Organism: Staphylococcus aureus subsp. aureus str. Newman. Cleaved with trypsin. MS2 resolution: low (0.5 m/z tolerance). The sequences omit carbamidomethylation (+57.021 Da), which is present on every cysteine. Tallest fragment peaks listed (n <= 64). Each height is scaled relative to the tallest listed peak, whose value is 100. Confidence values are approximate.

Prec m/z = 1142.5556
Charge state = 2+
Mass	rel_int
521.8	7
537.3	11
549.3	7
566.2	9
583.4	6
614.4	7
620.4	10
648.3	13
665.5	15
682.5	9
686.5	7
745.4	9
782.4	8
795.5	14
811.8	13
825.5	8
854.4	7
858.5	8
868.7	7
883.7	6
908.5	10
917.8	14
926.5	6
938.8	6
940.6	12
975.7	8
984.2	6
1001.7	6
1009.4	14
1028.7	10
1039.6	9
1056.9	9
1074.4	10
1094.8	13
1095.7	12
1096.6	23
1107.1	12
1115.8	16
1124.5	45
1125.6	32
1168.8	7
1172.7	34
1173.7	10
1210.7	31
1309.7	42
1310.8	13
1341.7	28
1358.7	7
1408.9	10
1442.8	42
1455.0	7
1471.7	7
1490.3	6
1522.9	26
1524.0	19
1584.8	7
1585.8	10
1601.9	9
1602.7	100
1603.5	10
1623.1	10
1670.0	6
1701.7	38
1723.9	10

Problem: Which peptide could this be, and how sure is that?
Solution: LGANNLVCTMNSTIEEGEVPK(+8.01)
Match confidence: 99%

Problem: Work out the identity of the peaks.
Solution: 537.3 y5; 795.5 y7; 908.5 y8; 1009.4 y9; 1096.6 y10; 1210.7 y11; 1341.7 y12; 1442.8 y13; 1602.7 y14; 1701.7 y15; 583.4 b6; 682.5 b7; 1074.4 b10; 648.3 y6-H2O; 1584.8 y14-H2O; 1585.8 y14-NH3; 566.2 b6-NH3; 665.5 b7-NH3; 825.5 b8-NH3; 926.5 b9-NH3; 1358.7 b13-H2O; 1471.7 b14-H2O

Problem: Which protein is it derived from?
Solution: Peptidase M20/M25/M40 family protein (NWMN_1418, A0A0H3K8A2), residues 53 to 73.

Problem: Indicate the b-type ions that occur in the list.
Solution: b6, b7 and b10.

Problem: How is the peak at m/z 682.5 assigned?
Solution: The ion at m/z 682.5 is b7, corresponding to the first 7 residues (LGANNLV), charge 1+.